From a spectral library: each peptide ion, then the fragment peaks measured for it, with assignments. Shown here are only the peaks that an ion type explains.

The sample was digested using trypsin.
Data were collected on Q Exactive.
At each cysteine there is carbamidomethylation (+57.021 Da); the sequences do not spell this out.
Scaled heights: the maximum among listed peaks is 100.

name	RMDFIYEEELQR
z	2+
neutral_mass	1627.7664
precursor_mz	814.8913
mz	INTENSITY	label
101.071	9	Q immonium
102.055	20	E immonium
112.087	24	R-NH3 immonium
120.081	15	F immonium
136.075	13	Y immonium
157.108	22	y1-H2O
158.092	13	y1-NH3
175.119	99	y1
242.149	9	internal-LQ
247.074	12	internal-MD
259.092	10	internal-EE
286.150	24	y2-NH3
288.148	13	b2
303.177	9	y2
386.148	26	b3-NH3
394.142	13	internal-MDF
403.175	100	b3
416.261	31	y3
545.303	21	y4
550.243	10	b4
663.327	16	b5
674.345	19	y5
806.376	63	precursor-NH3 2+
826.389	12	b6
955.432	17	b7
966.450	20	y7
1079.534	10	y8
1084.476	18	b8
1185.522	13	a9
1213.517	31	b9
1226.603	49	y9
1326.601	9	b10
1341.630	12	y10
1472.668	15	y11
//
P(correct): 99%